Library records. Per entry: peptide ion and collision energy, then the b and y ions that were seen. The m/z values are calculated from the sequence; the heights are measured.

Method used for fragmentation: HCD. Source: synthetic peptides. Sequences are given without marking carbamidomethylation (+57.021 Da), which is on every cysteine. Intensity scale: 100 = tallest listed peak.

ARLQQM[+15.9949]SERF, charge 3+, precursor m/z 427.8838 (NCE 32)
166.086 <7> <y1>; 228.146 <30> <b2>; 235.148 <14> <b4++>; 299.177 <6> <b5++>; 322.187 <21> <y2>; 341.230 <22> <b3>;
343.152 <1> <y5++>; 451.230 <34> <y3>; 469.288 <69> <b4>; 538.262 <100> <y4>; 597.347 <32> <b5>; 685.297 <18> <y5>;
813.356 <2> <y6>

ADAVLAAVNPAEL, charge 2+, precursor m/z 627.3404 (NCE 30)
132.102 <51> <y1>; 187.071 <22> <b2>; 258.108 <100> <b3>; 261.145 <11> <y2>; 332.182 <7> <y3>; 357.177 <56> <b4>;
429.234 <99> <y4>; 470.261 <42> <b5>; 541.298 <43> <b6>; 543.277 <39> <y5>; 612.335 <51> <b7>; 711.404 <26> <b8>;
713.383 <12> <y7>; 784.420 <11> <y8>; 825.446 <30> <b9>; 897.504 <10> <y9>

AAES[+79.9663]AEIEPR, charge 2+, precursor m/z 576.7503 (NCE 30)
143.081 <44> <b2>; 175.119 <15> <y1>; 272.124 <12> <b3>; 272.172 <100> <y2>; 401.214 <50> <y3>; 505.713 <14> <y8++>;
514.298 <65> <y4>; 541.232 <26> <y9++>; 643.341 <51> <y5>; 714.378 <33> <y6>; 881.376 <25> <y7>

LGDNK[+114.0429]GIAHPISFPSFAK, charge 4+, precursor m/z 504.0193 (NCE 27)
147.113 <10> <y1>; 171.113 <9> <b2>; 183.113 <2> <y3++>; 218.150 <10> <y2>; 275.155 <65> <y5++>; 286.140 <5> <b3>;
321.664 <7> <b5++>; 348.689 <1> <y6++>; 350.175 <2> <b6++>; 365.218 <13> <y3>; 400.183 <6> <b4>; 439.902 <3> <b12+++>;
452.250 <33> <y4>; 497.274 <27> <y9++>; 510.765 <10> <b9++>; 538.631 <9> <y14+++>; 549.303 <100> <y5>; 559.291 <5> <b10++>;
565.803 <8> <y10++>; 576.646 <8> <y15+++>; 601.322 <17> <y11++>; 614.988 <20> <y16+++>; 615.833 <12> <b11++>; 622.988 <2> <b17+++>;
633.995 <54> <y17+++>; 642.321 <14> <b5>; 657.864 <13> <y12++>; 659.349 <60> <b12++>; 686.375 <75> <y13++>; 696.372 <9> <y6>;
699.342 <10> <b6>; 732.883 <20> <b13++>; 783.404 <19> <y7>; 807.444 <3> <y14++>; 812.426 <2> <b7>; 883.463 <3> <b8>;
896.488 <3> <y8>; 993.540 <26> <y9>; 1020.522 <6> <b9>

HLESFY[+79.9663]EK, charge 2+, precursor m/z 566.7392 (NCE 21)
147.113 <22> <y1>; 251.150 <100> <b2>; 276.155 <3> <y2>; 380.193 <16> <b3>; 467.225 <4> <b4>; 519.185 <7> <y3>;
614.293 <5> <b5>; 753.286 <24> <y5>; 857.323 <9> <b6>; 882.328 <86> <y6>; 986.366 <28> <b7>; 995.412 <50> <y7>

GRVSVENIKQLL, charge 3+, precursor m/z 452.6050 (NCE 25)
132.102 <69> <y1>; 245.186 <11> <y2>; 314.674 <9> <b6++>; 371.696 <3> <b7++>; 373.245 <4> <y3>; 400.230 <17> <b4>;
428.238 <3> <b8++>; 492.285 <9> <b9++>; 499.299 <51> <b5>; 501.340 <42> <y4>; 556.315 <90> <b10++>; 612.857 <100> <b11++>;
614.424 <13> <y5>; 628.341 <31> <b6>; 728.466 <19> <y6>; 742.384 <43> <b7>; 855.468 <49> <b8>; 857.509 <4> <y7>;
983.563 <37> <b9>

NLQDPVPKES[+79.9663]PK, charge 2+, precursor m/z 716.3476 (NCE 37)
147.113 <23> <y1>; 228.134 <45> <b2>; 244.166 <36> <y2>; 356.193 <29> <b3>; 383.181 <14> <y6++>; 411.164 <13> <y3>;
471.220 <25> <b4>; 765.354 <100> <y6>; 961.475 <61> <y8>

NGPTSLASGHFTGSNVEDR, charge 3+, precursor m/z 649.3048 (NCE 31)
172.072 <18> <b2>; 175.119 <33> <y1>; 269.124 <13> <b3>; 290.146 <26> <y2>; 419.188 <10> <y3>; 518.257 <7> <y4>;
535.257 <9> <b11++>; 581.268 <33> <y10++>; 609.779 <19> <y11++>; 632.300 <15> <y5>; 653.295 <44> <y12++>; 688.813 <85> <y13++>;
719.332 <12> <y6>; 745.355 <63> <y14++>; 776.353 <52> <y7>; 788.871 <100> <y15++>; 839.395 <58> <y16++>; 877.401 <88> <y8>;
887.921 <30> <y17++>; 916.432 <12> <y18++>; 922.438 <18> <b10>; 1024.469 <78> <y9>; 1161.528 <11> <y10>; 1218.550 <15> <y11>;
1305.582 <16> <y12>; 1376.619 <12> <y13>

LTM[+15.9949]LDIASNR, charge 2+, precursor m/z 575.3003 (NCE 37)
175.119 <20> <y1>; 215.139 <15> <b2>; 289.162 <5> <y2>; 362.174 <10> <b3>; 376.194 <20> <y3>; 447.231 <62> <y4>;
468.234 <2> <y8++>; 475.258 <1> <b4>; 560.315 <95> <y5>; 590.285 <3> <b5>; 675.342 <100> <y6>; 788.426 <83> <y7>;
935.461 <11> <y8>; 1036.509 <3> <y9>

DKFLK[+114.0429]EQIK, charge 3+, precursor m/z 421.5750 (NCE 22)
147.113 <34> <y1>; 244.129 <22> <b2>; 260.197 <22> <y2>; 373.713 <22> <b5++>; 380.222 <84> <y5++>; 388.255 <19> <y3>;
391.198 <20> <b3>; 436.764 <21> <y6++>; 438.235 <9> <b6++>; 502.264 <13> <b7++>; 504.282 <61> <b4>; 510.298 <44> <y7++>;
517.298 <100> <y4>; 558.806 <7> <b8++>; 574.345 <12> <y8++>; 746.420 <5> <b5>; 759.436 <14> <y5>; 875.462 <2> <b6>;
1003.521 <6> <b7>